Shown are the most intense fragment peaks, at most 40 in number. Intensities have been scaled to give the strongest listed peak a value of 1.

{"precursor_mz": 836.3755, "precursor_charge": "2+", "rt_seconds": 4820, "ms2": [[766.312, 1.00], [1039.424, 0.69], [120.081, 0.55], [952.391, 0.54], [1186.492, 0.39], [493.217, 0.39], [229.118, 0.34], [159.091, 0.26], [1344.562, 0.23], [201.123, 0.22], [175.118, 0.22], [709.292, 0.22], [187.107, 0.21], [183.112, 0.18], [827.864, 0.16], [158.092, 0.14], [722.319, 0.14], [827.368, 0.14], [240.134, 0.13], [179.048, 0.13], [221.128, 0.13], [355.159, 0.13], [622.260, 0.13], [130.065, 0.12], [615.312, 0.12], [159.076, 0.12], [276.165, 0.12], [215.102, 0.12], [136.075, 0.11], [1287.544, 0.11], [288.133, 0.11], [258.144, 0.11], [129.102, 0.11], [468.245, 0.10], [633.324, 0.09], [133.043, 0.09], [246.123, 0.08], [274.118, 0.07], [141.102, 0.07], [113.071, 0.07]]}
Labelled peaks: [(175.118, "y1 +R"), (276.165, "y2 +T"), (493.217, "y4 +GC[+57.0215]"), (622.260, "y5 +E"), (709.292, "y6 +S"), (766.312, "y7 +G"), (952.391, "y8 +W"), (1039.424, "y9 +S"), (1186.492, "y10 +F"), (1287.544, "y11 +T"), (1344.562, "y12 +G"), (722.319, "y13++ +V"), (229.118, "b2 +LD"), (633.324, "b6"), (158.092, "y1-NH3"), (468.245, "b5-H2O"), (615.312, "b6-H2O"), (201.123, "a2"), (827.368, "parent-H2O++"), (827.864, "parent-NH3++"), (159.076, "internal GT"), (187.107, "internal DV-CO"), (215.102, "internal DV"), (240.134, "internal VGT-H2O"), (246.123, "internal SW-CO"), (258.144, "internal VGT"), (274.118, "internal SW"), (120.081, "imm. F"), (133.043, "imm. C(cam)"), (159.091, "imm. W")]
Best candidate: LDVGTFSWGSEGC[+57.0215]TR
Confidence in the match: near certain
Other possibilities: none in contention
Modifications: carbamidomethylation on C13; Calculated mass: 1670.7359 Da; Mass error: +0.3 ppm; Intensity explained: 86%; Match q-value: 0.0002; Taxon: Brugia malayi; Measured neutral mass: 1670.736 Da; Order taken from the database: L1-D2, G12-C13

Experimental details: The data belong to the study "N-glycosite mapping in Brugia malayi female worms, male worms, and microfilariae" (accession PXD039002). This sample is of Brugia malayi origin. The sample: material: microfilariae; time: microfilariae; treatment: PNGase F deglycosylation in 18O water; extract: total tryptic peptides (no enrichment). The enzyme used for digestion was trypsin. Setup: Q Exactive, HCD.